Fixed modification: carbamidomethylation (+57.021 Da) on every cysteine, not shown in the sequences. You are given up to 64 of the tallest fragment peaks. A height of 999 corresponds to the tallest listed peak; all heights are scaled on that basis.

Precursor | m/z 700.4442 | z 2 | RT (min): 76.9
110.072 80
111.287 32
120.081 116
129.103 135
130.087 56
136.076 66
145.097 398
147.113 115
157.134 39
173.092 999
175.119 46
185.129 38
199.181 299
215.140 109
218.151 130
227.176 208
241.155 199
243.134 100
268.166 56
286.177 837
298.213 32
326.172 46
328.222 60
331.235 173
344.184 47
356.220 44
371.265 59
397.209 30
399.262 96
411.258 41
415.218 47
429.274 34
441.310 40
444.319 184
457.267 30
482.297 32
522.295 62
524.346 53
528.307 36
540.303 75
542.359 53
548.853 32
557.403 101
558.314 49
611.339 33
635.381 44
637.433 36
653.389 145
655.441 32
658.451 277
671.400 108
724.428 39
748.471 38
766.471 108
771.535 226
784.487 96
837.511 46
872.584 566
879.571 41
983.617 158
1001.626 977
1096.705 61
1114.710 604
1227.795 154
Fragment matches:
129.10,y1-H2O
130.09,y1-NH3
145.10,a2
147.11,y1
157.13,int(AL-CO)
173.09,b2
185.13,int(AL)
199.18,int(LL-CO)
215.14,int(TL)
218.15,y2
227.18,int(LL)
243.13,int(LE)
268.17,b3-H2O
286.18,b3
298.21,int(ALL)
326.17,int(LET-H2O)
328.22,int(LTL)
331.24,y3
344.18,int(LET)
356.22,int(LLE)
371.27,a4
399.26,b4
429.27,int(TLTL)
441.31,int(LTLL)
444.32,y4
457.27,int(LLET)
528.31,b5
548.85,y10-H2O++
557.40,y5
611.34,b6-H2O
658.45,y6
724.43,b7-H2O
771.54,y7
872.58,y8
983.62,y9-H2O
1001.63,y9
1096.71,y10-H2O
1114.71,y10
1227.80,y11
Top candidate: TALLETLTLLLAK
Conf.: 99%
Modified residues: none | Mass error: +2.9 ppm | Share of listed intensity explained: 82% | Bonds covered: 11 of 12 | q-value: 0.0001 | From protein: Stalled ribosome sensor GCN1 (gcn1, A0AC58G8S1) | Position in protein: 2320-2332 | Order not fixed by the main ion series: T1-A2

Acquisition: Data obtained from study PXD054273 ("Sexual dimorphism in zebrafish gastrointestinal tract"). In terms of species, the sample is from Danio rerio. Recorded for this sample: material: gastrointestinal tract. Digestion protease: trypsin. Fragment spectra were generated by HCD and measured on Q Exactive HF.